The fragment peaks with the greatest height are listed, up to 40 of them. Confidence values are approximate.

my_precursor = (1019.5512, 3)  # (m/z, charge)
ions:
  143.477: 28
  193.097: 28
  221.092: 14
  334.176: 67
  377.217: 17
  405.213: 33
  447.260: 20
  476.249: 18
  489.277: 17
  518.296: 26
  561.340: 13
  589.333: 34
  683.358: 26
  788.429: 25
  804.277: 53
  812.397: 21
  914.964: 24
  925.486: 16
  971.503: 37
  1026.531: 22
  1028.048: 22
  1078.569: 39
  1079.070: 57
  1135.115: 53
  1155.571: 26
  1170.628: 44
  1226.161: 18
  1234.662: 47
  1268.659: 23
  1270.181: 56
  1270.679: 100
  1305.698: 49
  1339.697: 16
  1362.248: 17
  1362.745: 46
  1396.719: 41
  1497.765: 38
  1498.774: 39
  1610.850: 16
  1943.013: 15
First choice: GYILAAQALTLLW(+31.99)LTGALETLEGHSNLR (probable, 90%)
Mods: dioxidation on W13
Formula: C138H222N36O42
Precursor mass error: -0.8 ppm
Share of listed intensity explained: 86%
Stretches of unproven order: G1-Y2, G23-H24, S25-R28
Assignments: 193.097: a2, 221.092: b2, 334.176: b3, 447.260: b4, 489.277: y4, 518.296: b5, 561.340: a6, 589.333: b6, 683.358: y6, 788.429: b8, 812.397: y7, 914.964: y16^2, 925.486: y8, 971.503: y17^2, 1026.531: y9, 1028.048: y18^2, 1078.569: y19^2, 1079.070: y19^2 13C, 1135.115: y20^2, 1155.571: y10, 1170.628: y21^2, 1234.662: y22^2, 1268.659: y11, 1270.181: y23^2, 1270.679: y23^2 13C, 1305.698: y24^2, 1339.697: y12, 1362.248: y25^2, 1362.745: y25^2 13C, 1396.719: y13, 1497.765: y14, 1498.774: y14 13C, 1610.850: y15

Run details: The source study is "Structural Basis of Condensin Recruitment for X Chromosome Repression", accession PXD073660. Sample species: Caenorhabditis elegans. Conditions of this sample: treatment: BS3 cross-linking; dose: 0.5 mM BS3; extract: in-gel trypsin digest of cross-linked bands. Protease: trypsin. Mass spectrometer: Orbitrap Ascend.